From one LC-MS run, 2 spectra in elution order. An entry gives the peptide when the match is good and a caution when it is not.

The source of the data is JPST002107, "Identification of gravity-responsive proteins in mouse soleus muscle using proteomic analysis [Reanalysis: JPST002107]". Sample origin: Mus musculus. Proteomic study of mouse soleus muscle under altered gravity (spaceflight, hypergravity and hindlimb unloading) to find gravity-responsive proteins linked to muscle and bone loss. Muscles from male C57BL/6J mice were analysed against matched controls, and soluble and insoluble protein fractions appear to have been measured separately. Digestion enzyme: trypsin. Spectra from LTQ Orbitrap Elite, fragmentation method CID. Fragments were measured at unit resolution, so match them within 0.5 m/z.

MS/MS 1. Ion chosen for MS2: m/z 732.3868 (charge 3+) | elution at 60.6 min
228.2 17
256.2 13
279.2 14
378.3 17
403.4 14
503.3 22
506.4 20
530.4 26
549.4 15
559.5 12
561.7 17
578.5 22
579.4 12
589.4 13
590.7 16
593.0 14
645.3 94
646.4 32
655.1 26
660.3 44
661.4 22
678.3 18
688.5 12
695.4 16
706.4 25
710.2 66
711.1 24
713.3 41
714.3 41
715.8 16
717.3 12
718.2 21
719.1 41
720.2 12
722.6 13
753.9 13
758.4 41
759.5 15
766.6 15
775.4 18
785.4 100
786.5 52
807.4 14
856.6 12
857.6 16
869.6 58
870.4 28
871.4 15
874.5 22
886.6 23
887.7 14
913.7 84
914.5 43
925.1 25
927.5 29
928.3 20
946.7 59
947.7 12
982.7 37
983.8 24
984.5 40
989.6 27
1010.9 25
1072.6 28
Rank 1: VKLN[+0.9840]QENLSSVLYKENMGK
Assignment confidence: favoured, 75%
Alternatives: VKLNQ[+0.9840]ENLSSVLYKENMGK (outside chance, 10%); VKLNQEN[+0.9840]LSSVLYKENMGK (outside chance, 5%)
Localization is not certain.
Peak annotations under the best match: b2 (228.2); y5 (578.5); b12-18^2 (655.1); y6-18 (688.5); b6-18 (695.4); y6 (706.4); b6 (713.3); y7 (869.6); y7 13C (870.4); b15^2 (874.5); y8 (982.7); y8 13C (983.8); y17^2 (984.5)

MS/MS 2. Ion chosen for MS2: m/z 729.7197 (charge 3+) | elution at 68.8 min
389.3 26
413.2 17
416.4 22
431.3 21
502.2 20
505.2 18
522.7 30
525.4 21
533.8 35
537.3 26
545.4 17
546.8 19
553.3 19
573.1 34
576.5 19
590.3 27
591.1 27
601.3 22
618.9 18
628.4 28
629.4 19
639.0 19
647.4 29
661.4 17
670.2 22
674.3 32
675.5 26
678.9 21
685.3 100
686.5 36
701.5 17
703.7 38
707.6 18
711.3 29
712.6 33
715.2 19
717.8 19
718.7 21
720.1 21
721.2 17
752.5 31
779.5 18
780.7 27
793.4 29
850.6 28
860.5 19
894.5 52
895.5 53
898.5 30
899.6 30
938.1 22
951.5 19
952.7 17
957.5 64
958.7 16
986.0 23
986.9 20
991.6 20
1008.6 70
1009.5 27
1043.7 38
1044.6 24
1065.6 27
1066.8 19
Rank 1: [+57.0215]-LRKDDPIGNLNTAFEVAEK
Assignment confidence: outside chance, 20%
Alternatives: LRK[+57.0215]DDPIGNLNTAFEVAEK (outside chance, 10%)
Localization is not certain.
Peak annotations under the best match: b9^2 (533.8); b10^2 (590.3); b5 (685.3); b5 13C (686.5); y13^2 (703.7); y7 (793.4); y8 (894.5); b7 (895.5); y9 (1008.6); y9 13C (1009.5)